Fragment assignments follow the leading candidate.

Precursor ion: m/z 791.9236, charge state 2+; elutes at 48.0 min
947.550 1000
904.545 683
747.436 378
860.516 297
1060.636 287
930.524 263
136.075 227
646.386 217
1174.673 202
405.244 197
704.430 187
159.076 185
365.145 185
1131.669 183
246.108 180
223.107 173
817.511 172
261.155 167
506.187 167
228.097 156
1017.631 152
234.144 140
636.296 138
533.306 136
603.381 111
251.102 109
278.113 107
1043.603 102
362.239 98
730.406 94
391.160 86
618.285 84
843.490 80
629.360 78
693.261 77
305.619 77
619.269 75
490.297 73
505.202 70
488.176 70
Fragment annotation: 947.550 y8+ | 747.436 y6+ | 860.516 y7+ | 1060.636 y9+ | 930.524 y8-NH3+ | 136.075 imm Y | 646.386 y5+ | 1174.673 y10+ | 405.244 y3+ | 159.076 b2+ | 365.145 internal SYN | 246.108 b3+ | 223.107 internal SY-CO | 506.187 b5-NH3+ | 228.097 b3-H2O+ | 234.144 y2+ | 636.296 b6+ | 533.306 y4+ | 251.102 internal SY | 278.113 internal YN | 1043.603 y9-NH3+ | 730.406 y6-NH3+ | 391.160 b4-H2O+ | 618.285 b6-H2O+ | 843.490 y7-NH3+ | 629.360 y5-NH3+ | 619.269 b6-NH3+ | 505.202 b5-H2O+
Peptide: SASYNLSLTLQK[Carbamyl]SK, 85%
Modifications: carbamylation on K12
Calculated monoisotopic mass: 1581.8362 Da
Precursor error: -2.3 ppm
Share of listed intensity explained: 73%
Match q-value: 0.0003
Organism: Mus musculus
Residues whose order the peaks leave open: S1-A2, S13-K14

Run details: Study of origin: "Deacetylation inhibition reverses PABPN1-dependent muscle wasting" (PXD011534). Sample organism: Mus musculus. Sample details: genotype: PABPN1 knockdown (shRNA); extract: acetyl-lysine peptide enrichment. The proteins underwent trypsin digestion. Instrument of acquisition: Q Exactive.